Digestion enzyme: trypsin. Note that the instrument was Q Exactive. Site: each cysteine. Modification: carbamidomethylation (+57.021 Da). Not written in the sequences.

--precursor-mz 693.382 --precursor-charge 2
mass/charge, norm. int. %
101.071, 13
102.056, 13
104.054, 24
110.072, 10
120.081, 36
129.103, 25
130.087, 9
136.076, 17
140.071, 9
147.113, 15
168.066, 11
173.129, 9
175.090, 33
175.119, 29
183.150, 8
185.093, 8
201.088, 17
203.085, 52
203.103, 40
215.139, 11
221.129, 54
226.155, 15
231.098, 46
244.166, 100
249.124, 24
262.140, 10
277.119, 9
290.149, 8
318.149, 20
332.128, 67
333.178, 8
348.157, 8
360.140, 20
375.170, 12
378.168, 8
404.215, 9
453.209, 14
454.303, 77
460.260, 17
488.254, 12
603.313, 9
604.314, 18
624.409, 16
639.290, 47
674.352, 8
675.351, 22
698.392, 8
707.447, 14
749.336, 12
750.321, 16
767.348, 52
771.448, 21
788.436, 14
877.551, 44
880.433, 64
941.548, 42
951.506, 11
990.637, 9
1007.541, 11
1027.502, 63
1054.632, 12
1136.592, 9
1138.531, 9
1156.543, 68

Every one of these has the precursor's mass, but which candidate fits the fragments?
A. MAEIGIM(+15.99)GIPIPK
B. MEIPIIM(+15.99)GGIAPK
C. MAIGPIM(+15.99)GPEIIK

Best fit: A
Matched b and y fragment ions: 9 for A, 2 for B and 2 for C.

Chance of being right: 0.99
Labelled peaks: imm E = 102.056 | imm M = 104.054 | y1-H2O = 129.103 | y1-NH3 = 130.087 | y1 = 147.113 | a2 = 175.090 | b2 = 203.085 | y2-H2O = 226.155 | y2 = 244.166 | int GIM(+15.99) = 318.149 | b3 = 332.128 | int GIM(+15.99)G = 375.170 | y4 = 454.303 | y6 = 624.409 | y7-CH4SO = 707.447 | y7 = 771.448 | y9-CH4SO = 877.551 | y9 = 941.548 | y10-CH4SO = 990.637 | y10 = 1054.632
Probably mixed in: TEEFLQWYDR/2 at m/z 693.82, with y1 = 175.119 | b2 = 231.098 | y2 = 290.149 | b3 = 360.140 | y3 = 453.209 | y4 = 639.290 | y5 = 767.348 | y6 = 880.433 | y7 = 1027.502 | y8 = 1156.543